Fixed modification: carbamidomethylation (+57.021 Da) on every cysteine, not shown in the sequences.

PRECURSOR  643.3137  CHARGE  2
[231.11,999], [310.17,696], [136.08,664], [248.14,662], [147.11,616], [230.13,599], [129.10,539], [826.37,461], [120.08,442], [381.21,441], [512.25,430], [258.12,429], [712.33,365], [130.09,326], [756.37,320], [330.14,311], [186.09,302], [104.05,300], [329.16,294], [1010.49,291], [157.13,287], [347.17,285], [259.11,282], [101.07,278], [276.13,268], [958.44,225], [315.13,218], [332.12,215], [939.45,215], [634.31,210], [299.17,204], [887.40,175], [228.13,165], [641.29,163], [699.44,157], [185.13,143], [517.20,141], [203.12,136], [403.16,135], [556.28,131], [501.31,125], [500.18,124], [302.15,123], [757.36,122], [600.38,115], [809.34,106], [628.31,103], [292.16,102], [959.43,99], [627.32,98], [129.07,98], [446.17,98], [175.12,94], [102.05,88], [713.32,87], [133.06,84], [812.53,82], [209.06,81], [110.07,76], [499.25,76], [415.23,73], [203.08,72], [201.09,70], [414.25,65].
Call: QFALNAEMAYK [99%]
Elemental formula: C58H88N14O17S | Calculated mass: 1284.6173 Da | Mass error: -3.4 ppm | Explained intensity: 78% | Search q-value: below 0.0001 | Organism: Nitrospira moscoviensis | Measured neutral mass: 1284.613 Da
Explained peaks:
147.11  y1 +K
310.17  y2 +Y
381.21  y3 +A
512.25  y4 +M
641.29  y5 +E
712.33  y6 +A
826.37  y7 +N
939.45  y8 +L
1010.49  y9 +A
276.13  b2 +QF
347.17  b3 +A
129.10  y1-H2O
130.09  y1-NH3
292.16  y2-H2O
809.34  y7-NH3
258.12  b2-H2O
259.11  b2-NH3
329.16  b3-H2O
330.14  b3-NH3
556.28  b5-H2O
627.32  b6-H2O
628.31  b6-NH3
756.37  b7-H2O
887.40  b8-H2O
958.44  b9-H2O
959.43  b9-NH3
101.07  a1
248.14  a2
634.31  p-H2O++
157.13  int AL-CO
185.13  int AL
186.09  int NA
201.09  int AE
203.08  int MA
228.13  int LN
299.17  int ALN
315.13  int NAE
332.12  int AEM
403.16  int AEMA
446.17  int NAEM
102.05  E immonium
104.05  M immonium
120.08  F immonium
136.08  Y immonium

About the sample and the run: Sample origin: Nitrospira moscoviensis. Recorded for this sample: run type: fraction series; strain: M-1; genome: NZ_CP011801.1; material: cells; medium: NOB mineral salts medium with nitrite; setting: membrane bioreactor, steady state; extract: soluble protein fraction, high pH reversed-phase fractionated; fraction: high pH fraction 8. Protein cleavage by trypsin. The instrument used was Q Exactive.